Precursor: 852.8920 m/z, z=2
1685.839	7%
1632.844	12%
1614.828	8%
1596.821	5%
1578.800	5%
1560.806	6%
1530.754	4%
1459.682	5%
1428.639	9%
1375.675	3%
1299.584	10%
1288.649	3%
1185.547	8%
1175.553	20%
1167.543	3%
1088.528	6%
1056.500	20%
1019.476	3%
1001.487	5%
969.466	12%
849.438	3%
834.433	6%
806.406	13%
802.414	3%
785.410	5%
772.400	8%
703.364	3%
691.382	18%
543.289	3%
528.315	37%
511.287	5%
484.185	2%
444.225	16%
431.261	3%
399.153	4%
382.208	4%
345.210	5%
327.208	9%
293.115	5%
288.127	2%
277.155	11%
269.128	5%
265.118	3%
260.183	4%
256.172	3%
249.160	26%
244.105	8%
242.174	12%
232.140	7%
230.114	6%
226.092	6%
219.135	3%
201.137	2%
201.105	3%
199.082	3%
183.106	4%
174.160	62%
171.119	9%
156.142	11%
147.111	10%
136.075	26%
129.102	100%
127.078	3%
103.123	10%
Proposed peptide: IYENESYDYPGNIK, high, 99%
Elemental formula: C77H109N17O27
Theoretical neutral mass: 1703.7679 Da
Precursor mass error: +0.9 ppm
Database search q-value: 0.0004
Precursor neutral mass: 1703.769 Da
Fragment ions: 129.102 = y(1)-H2O; 136.075 = imm(Y); 147.111 = y(1); 249.160 = a(2); 277.155 = b(2); 382.208 = PGNI internal; 431.261 = y(4); 511.287 = y(5)-NH3; 528.315 = y(5); 691.382 = y(6); 806.406 = y(7); 969.466 = y(8); 1056.500 = y(9); 1167.543 = y(10)-H2O; 1185.547 = y(10); 1299.584 = y(11); 1428.639 = y(12)

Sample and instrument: The digestion used trypsin.